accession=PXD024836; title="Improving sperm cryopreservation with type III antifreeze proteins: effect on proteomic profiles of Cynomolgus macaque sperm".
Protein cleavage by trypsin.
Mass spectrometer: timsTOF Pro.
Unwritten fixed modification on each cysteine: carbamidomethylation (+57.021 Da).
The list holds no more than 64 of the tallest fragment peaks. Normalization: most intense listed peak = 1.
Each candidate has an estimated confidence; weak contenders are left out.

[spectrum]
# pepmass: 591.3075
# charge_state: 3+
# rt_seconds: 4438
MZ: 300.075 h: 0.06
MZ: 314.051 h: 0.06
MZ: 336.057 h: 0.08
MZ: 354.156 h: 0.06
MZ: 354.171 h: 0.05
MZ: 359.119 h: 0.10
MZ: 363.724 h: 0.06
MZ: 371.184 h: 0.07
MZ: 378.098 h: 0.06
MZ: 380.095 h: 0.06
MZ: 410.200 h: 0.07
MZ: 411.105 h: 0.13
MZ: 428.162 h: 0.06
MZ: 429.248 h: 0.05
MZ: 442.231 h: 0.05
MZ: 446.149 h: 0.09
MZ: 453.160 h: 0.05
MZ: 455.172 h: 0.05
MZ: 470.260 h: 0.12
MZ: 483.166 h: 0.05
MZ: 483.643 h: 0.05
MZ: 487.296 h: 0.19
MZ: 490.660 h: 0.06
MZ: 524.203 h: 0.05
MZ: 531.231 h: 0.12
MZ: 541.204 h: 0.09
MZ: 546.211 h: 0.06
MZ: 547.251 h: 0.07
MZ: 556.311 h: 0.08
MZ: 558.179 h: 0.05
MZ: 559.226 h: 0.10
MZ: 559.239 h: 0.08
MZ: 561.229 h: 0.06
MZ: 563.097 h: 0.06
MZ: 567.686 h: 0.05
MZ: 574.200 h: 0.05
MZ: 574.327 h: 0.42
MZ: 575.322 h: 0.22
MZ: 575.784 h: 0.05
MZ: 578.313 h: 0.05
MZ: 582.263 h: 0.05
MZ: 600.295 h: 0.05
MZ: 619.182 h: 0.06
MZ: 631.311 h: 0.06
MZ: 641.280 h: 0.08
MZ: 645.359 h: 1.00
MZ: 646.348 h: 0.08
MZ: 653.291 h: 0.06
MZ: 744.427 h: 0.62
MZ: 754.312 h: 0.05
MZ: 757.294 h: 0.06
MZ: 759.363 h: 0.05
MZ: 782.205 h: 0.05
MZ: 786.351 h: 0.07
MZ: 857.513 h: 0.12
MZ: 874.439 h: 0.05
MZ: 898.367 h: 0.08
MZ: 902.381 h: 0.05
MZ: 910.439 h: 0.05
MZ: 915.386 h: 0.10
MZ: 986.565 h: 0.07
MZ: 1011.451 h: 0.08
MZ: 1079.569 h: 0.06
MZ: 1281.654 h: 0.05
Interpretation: SNDEIVQELVASIQAR
Conf.: 99%
Mods: none
Formula: C74H126N22O28
Error: -5.9 ppm
Intensity explained: 53%
Bonds covered: 8 of 15
Measured neutral mass: 1770.901 Da
Assigned peaks:
- b3-17, 300.075
- internal NDE, 359.119
- b4, 446.149
- y4-17, 470.260
- y4, 487.296
- y5-18, 556.311
- b5, 559.239
- y5, 574.327
- b6-17, 641.280
- y6, 645.359
- y7, 744.427
- b7, 786.351
- y8, 857.513
- b8-17, 898.367
- b8, 915.386
- y9, 986.565
- b9-17, 1011.451